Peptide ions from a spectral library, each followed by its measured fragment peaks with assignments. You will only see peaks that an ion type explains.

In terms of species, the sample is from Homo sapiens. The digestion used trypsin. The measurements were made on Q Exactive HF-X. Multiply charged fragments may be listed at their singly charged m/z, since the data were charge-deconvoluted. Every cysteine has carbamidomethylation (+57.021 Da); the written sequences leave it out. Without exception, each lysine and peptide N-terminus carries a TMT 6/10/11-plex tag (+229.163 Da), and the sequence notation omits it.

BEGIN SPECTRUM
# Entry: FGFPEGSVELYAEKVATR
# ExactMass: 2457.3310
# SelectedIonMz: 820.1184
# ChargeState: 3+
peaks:
102.055; 9 = imm(E) | 112.087; 4 = imm(R-NH3) | 120.081; 24 = imm(F) | 136.076; 21 = imm(Y)
158.093; 5 = y1-NH3 | 175.120; 32 = y1 | 199.108; 8 = internal PE-CO | 201.124; 3 = internal VE-CO
215.140; 3 = internal EL-CO | 227.103; 11 = internal PE | 229.119; 3 = internal VE | 230.171; 87 = tag ion
243.135; 3 = internal EL | 276.168; 3 = y2 | 284.126; 10 = internal PEG | 347.205; 5 = y3
349.245; 9 = a1 | 371.157; 4 = internal PEGS | 377.240; 14 = b1 | 434.262; 19 = b2
446.274; 5 = y4 | 553.336; 22 = a3 | 581.331; 39 = b3 | 678.384; 3 = b4
803.533; 12 = y5 | 807.426; 11 = b5 | 864.449; 9 = b6 | 932.576; 6 = y6
933.471; 15 = b7-H2O | 951.481; 15 = b7 | 1003.615; 14 = y7 | 1032.540; 5 = b8-H2O
1050.552; 4 = b8 | 1149.655; 3 = y8-NH3 | 1166.678; 20 = y8 | 1179.593; 11 = b9
1279.762; 20 = y9 | 1408.805; 10 = y10 | 1507.878; 3 = y11 | 1651.928; 4 = y13
1878.025; 35 = y15 | 2013.081; 4 = b14 | 2025.098; 4 = y16 | 2082.118; 7 = y17
2458.351; 100 = precursor
END SPECTRUM
Confidence: 99%

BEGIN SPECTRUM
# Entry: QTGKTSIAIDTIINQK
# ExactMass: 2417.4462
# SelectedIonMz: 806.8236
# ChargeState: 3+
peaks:
187.144; 2 = internal TI-CO | 215.140; 2 = internal TI | 228.135; 2 = internal IN | 230.171; 81 = tag ion
312.156; 3 = internal IDT-H2O | 330.166; 3 = internal IDT | 330.234; 7 = a1 | 358.229; 17 = b1
376.276; 31 = y1 | 459.277; 5 = b2 | 486.325; 2 = y2-H2O | 487.309; 6 = y2-NH3
504.335; 21 = y2 | 601.349; 5 = y3-NH3 | 618.379; 46 = y3 | 714.431; 6 = y4-NH3
731.463; 35 = y4 | 844.551; 6 = y5 | 873.558; 8 = b4 | 945.597; 15 = y6
974.606; 10 = b5 | 1033.643; 11 = a6 | 1043.602; 2 = y7-NH3 | 1043.626; 4 = b6-H2O
1060.626; 17 = y7 | 1061.638; 40 = b6 | 1146.727; 36 = a7 | 1156.710; 3 = b7-H2O
1173.713; 11 = y8 | 1174.723; 40 = b7 | 1217.765; 9 = a8 | 1244.749; 12 = y9
1245.760; 68 = b8 | 1330.850; 6 = a9 | 1358.844; 22 = b9 | 1444.861; 2 = y11
1456.853; 2 = b10-NH3 | 1473.871; 100 = b10 | 1545.907; 2 = y12 | 1546.924; 8 = a11
1556.909; 25 = b11-H2O | 1574.920; 47 = b11 | 1660.009; 6 = a12 | 1669.992; 10 = b12-H2O
1688.002; 12 = b12 | 1801.089; 5 = b13 | 1915.132; 5 = b14 | 1960.192; 3 = y14
2043.200; 2 = b15 | 2061.240; 6 = y15 | 2418.461; 48 = precursor
END SPECTRUM
Confidence: 99%

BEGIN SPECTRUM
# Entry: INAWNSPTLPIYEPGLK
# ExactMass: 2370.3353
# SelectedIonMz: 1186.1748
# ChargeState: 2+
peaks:
136.076; 2 = imm(Y) | 155.082; 2 = internal PG | 159.092; 3 = imm(W) | 171.113; 2 = internal GL
181.097; 3 = internal PT-H2O | 183.150; 6 = internal LP-CO | 199.108; 2 = internal PT | 211.145; 7 = internal LP
230.171; 59 = tag ion | 268.130; 2 = internal SPT-H2O | 268.166; 1 = internal PGL | 286.140; 1 = internal SPT
293.114; 2 = internal YE | 315.260; 13 = a1 | 343.255; 19 = b1 | 372.167; 1 = internal NAW
374.208; 4 = internal PIY | 376.277; 30 = y1 | 429.303; 2 = a2 | 457.298; 25 = b2
489.361; 7 = y2 | 500.341; 15 = a3 | 503.251; 7 = internal PIYE | 522.330; 1 = internal PTLPI
528.336; 30 = b3 | 546.383; 4 = y3 | 625.424; 1 = y4-H2O | 643.436; 100 = y4
686.420; 12 = a4 | 714.416; 17 = b4 | 754.468; 6 = y5-H2O | 772.479; 10 = y5
800.462; 4 = a5 | 811.431; 2 = b5-NH3 | 828.459; 26 = b5 | 887.495; 8 = a6
897.478; 4 = b6-H2O | 915.491; 22 = b6 | 935.543; 11 = y6 | 1048.626; 1 = y7
1085.597; 3 = a8 | 1095.575; 5 = b8-H2O | 1113.592; 11 = b8 | 1127.670; 2 = y8-H2O
1145.680; 23 = y8 | 1198.680; 6 = a9 | 1209.660; 5 = b9-NH3 | 1226.676; 12 = b9
1258.765; 2 = y9 | 1456.864; 5 = y11 | 1543.897; 1 = y12 | 1599.873; 1 = b12
1728.924; 1 = b13 | 2371.354; 8 = precursor
END SPECTRUM
Confidence: 99%